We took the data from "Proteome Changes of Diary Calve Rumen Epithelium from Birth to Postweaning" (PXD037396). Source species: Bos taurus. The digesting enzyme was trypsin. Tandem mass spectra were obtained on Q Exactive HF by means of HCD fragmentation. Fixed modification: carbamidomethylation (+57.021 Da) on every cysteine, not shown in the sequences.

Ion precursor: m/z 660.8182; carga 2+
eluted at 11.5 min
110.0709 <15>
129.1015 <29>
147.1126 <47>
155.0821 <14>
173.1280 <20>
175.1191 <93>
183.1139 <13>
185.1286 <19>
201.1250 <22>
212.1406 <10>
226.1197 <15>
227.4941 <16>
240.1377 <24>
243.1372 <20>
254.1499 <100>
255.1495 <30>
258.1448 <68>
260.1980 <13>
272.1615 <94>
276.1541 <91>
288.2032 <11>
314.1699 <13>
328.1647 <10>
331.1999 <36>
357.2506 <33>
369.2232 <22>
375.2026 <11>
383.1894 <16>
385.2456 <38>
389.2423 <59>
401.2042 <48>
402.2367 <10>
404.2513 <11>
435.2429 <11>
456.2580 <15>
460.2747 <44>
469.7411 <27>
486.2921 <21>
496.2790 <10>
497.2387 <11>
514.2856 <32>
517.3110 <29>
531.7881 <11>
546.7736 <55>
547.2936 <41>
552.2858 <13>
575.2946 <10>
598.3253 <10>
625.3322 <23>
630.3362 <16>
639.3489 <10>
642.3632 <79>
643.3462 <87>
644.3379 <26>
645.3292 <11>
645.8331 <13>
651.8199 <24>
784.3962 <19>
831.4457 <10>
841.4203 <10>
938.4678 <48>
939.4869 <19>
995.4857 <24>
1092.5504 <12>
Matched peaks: 175.1191 is y1+; 255.1495 is y2-NH3+; 369.2232 is y3+; 456.2580 is y4+; 469.7411 is y10++; 546.7736 is y12++; 575.2946 is y13++; 598.3253 is y6+; 651.8199 is prec-H2O++; 784.3962 is y8+; 841.4203 is y9+; 938.4678 is y10+; 995.4857 is y11+; 1092.5504 is y12+
Leading candidate: GGGGPGPGGEAASPPR [0.99]
Modified residues: none
Calculated monoisotopic mass: 1319.6218 Da
Share of listed intensity explained: 22%
Backbone bonds with an ion: 10 of 15
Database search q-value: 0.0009
From protein: Phosphatidate cytidylyltransferase (CDS1, G3MZU2)
Residues: 8-23
Observed mass: 1319.622 Da
Residues whose order the peaks leave open: G9-E10